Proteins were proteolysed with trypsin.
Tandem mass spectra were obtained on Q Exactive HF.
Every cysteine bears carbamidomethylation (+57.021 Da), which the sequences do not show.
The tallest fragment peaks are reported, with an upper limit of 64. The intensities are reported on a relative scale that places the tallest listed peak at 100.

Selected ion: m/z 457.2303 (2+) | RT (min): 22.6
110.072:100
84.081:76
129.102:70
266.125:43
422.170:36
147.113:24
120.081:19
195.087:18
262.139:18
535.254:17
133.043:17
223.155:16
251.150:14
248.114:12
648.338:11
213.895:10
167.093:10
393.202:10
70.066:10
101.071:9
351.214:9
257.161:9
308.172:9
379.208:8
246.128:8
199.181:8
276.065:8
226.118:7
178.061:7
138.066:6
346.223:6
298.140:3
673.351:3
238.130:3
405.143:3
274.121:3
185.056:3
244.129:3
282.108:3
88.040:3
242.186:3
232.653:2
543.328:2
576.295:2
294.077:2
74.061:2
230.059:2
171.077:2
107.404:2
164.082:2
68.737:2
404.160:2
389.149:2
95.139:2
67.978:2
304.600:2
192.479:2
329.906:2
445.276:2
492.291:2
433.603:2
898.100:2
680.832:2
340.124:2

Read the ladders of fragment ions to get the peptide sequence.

For the precursor at m/z 457.2303 in charge state 2+, the neutral mass is 912.446 Da.

From a start of water plus a proton (19.018), the y ions read from the C-terminal end:
y1 147.113: +128.095 = K
y2 262.139: +115.026 = D
y3 422.170: +160.031 = C(+57.02)
y4 535.254: +113.084 = L/I
y5 648.338: +113.084 = L/I
From: last y ion; to: whole peptide (MH+); difference: 265.12 = a gap that could be H + Q

Reading the b ions from the N-terminus, with a proton (1.007) as the start:
b? 266.125: +265.118 = a gap that could be H + Q
b? 379.208: +113.083 = L/I
b? 492.291: +113.083 = L/I
What is left from the last b ion to MH+ less water: 403.15 = a gap that this step does not resolve

Putting the steps together: [265.118 Da]LLCDK. This is not a full sequence. L = Leu or Ile.

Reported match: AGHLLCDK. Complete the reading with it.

- AGH: calculated 265.117, observed 265.118
Peptide mass: 912.449 Da (calculated).

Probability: 0.99
What each peak is: y(1) (147.11), y(2) (262.14), y(3) (422.17), y(4) (535.25), y(5) (648.34), y(6) 2+ (393.20), b(3) (266.13), b(4) (379.21), b(5) (492.29), y(1)-H2O (129.10), y(2)-H2O (244.13), y(3)-H2O (404.16), y(3)-NH3 (405.14), b(3)-H2O (248.11), a(2) (101.07), a(3) (238.13), a(4) (351.21), GH-CO internal (167.09), GH internal (195.09), HL-CO internal (223.16), LC-CO internal (246.13), HL internal (251.15), LC internal (274.12), CD internal (276.07), GHL internal (308.17), LCD internal (389.15), immonium K-NH3 (84.08), immonium D (88.04), immonium H (110.07), immonium C(cam) (133.04)